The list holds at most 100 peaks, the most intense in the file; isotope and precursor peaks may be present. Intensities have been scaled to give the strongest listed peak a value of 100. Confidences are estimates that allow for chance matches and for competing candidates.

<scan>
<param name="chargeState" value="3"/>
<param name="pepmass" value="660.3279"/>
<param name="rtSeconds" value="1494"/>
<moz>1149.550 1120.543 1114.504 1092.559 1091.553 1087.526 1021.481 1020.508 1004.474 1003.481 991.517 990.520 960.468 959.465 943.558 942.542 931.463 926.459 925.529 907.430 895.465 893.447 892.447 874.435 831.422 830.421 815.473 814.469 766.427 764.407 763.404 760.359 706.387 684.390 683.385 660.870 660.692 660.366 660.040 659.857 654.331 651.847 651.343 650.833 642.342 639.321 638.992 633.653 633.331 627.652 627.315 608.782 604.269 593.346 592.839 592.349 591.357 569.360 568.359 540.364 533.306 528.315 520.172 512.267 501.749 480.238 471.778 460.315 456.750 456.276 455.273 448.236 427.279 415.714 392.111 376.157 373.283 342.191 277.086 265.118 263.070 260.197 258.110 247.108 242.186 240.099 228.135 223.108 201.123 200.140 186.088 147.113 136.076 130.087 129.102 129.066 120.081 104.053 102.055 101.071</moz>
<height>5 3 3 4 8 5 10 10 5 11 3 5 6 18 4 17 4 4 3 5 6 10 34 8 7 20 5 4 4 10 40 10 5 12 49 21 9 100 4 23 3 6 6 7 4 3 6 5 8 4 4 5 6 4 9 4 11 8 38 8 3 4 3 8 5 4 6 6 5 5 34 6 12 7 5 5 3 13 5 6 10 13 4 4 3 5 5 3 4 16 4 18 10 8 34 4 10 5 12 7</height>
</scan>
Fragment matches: y1 (147.113), y2 (260.197), y3 (373.283), y4 (460.315), y5 (591.357), y6 (706.387), y7 (763.404), y8 (892.447), y9 (1020.508), y10 (1149.550), b3 (342.191), b4 (455.273), b5 (568.359), b6 (683.385), b7 (830.421), b7 2+ (415.714), b8 (959.465), b8 2+ (480.238), b9 (1087.526), b10 2+ (608.782), y1-H2O (129.102), y1-NH3 (130.087), y2-H2O (242.186), y8-H2O (874.435), y9-NH3 (1003.481), y9-H2O 2+ (501.749), b7-CH4SO (766.427), b8-CH4SO (895.465), a4 (427.279), a5 (540.364), parent-CH4SO 3+ (638.992), internal-GQ (186.088), internal-EQ-H2O (240.099), internal-EQ (258.110), internal-DM[+15.9949] (263.070), internal-M[+15.9949]E (277.086), internal-LDM[+15.9949] (376.157), internal-DM[+15.9949]E (392.111), internal-DM[+15.9949]EQ (520.172), imm Q (101.071), imm E (102.055), imm M (104.053), b4 13C (456.276), b5 13C (569.360), b6 13C (684.390), y7 13C (764.407), b7 13C (831.422), y8 13C (893.447), b8 13C (960.468)
Best match: RGQILDM[+15.9949]EQEGDMSIIK
Confidence: confident
Explained intensity: 57%
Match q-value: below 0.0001
Taxon: Methanococcus maripaludis
Neutral mass: 1977.962 Da
Further peaks fit a co-eluting peptide: VTVNFGVGEAGDR, charge 2, m/z 660.83; its peaks: b2 (201.123), y6 (604.269), y8 (760.359), y9 (907.430), y11 (1120.543)

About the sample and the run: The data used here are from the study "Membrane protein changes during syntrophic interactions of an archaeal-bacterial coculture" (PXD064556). Organisms in this study: Nitratidesulfovibrio vulgaris str. Hildenborough and Methanococcus maripaludis S2. Sample details: treatment: monoculture; material: whole cells; medium: CCMA medium, anaerobic, 37 °C; time: stationary phase. Digestion enzyme: trypsin. Measured on Orbitrap Exploris 480 (HCD).